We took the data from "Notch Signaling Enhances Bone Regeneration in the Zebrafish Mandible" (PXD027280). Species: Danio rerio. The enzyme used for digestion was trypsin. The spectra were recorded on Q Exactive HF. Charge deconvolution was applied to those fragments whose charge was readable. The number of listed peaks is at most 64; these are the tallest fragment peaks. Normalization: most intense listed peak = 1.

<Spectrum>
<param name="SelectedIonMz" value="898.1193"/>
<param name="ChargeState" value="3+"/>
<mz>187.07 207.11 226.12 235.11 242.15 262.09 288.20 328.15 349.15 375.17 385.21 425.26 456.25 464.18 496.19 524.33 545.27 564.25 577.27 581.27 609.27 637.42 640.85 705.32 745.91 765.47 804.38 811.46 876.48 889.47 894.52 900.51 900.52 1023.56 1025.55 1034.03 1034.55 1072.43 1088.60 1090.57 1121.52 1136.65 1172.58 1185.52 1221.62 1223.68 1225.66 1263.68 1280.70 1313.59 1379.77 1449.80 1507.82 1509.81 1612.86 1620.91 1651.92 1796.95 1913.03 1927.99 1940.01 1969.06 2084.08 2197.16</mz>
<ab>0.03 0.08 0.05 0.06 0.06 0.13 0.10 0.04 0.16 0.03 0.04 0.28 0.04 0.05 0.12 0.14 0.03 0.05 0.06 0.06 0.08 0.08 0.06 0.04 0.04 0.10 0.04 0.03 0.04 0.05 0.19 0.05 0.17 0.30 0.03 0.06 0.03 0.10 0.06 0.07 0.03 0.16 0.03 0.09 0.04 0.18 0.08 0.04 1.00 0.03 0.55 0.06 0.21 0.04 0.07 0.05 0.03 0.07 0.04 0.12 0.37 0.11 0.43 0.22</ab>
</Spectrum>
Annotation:
| m/z | ion |
|---|---|
| 207.11 | a2 |
| 235.11 | b2 |
| 242.15 | internal-QL |
| 262.09 | internal-NM[Oxidation] |
| 288.20 | y2 |
| 349.15 | b3 |
| 375.17 | internal-NM[Oxidation]L |
| 425.26 | y3 |
| 464.18 | internal-N[Deamidated]GYQ |
| 496.19 | b4 |
| 524.33 | y4 |
| 545.27 | b5-CH4SO |
| 581.27 | a5 |
| 609.27 | b5 |
| 637.42 | y5 |
| 640.85 | y11 2+ |
| 765.47 | y6 |
| 894.52 | y7 |
| 1023.56 | y8 |
| 1034.03 | y18-NH3 2+ |
| 1072.43 | b9 |
| 1090.57 | y19-NH3 2+ |
| 1121.52 | b10-CH4SO |
| 1136.65 | y9 |
| 1185.52 | b10 |
| 1223.68 | y10 |
| 1263.68 | y11-NH3 |
| 1280.70 | y11 |
| 1313.59 | b11 |
| 1379.77 | y12 |
| 1507.82 | y13 |
| 1620.91 | y14 |
| 1969.06 | y17 |
| 2084.08 | y18 |
| 2197.16 | y19 |
Best candidate: YANM[Oxidation]LN[Deamidated]GYQLQVGSLEEQLVHLR
Match confidence: very likely
Other possibilities: none
Monoisotopic mass: 2691.3327 Da | Error: +1.3 ppm | Bonds covered: 18 of 22 | Source protein: Keratin 17 (krt17, Q1LXJ1) | Position in protein: 324-346 | Organism: Danio rerio | Precursor neutral mass: 2691.336 Da | Order taken from the database: Y1-A2, G7-Q9, L22-R23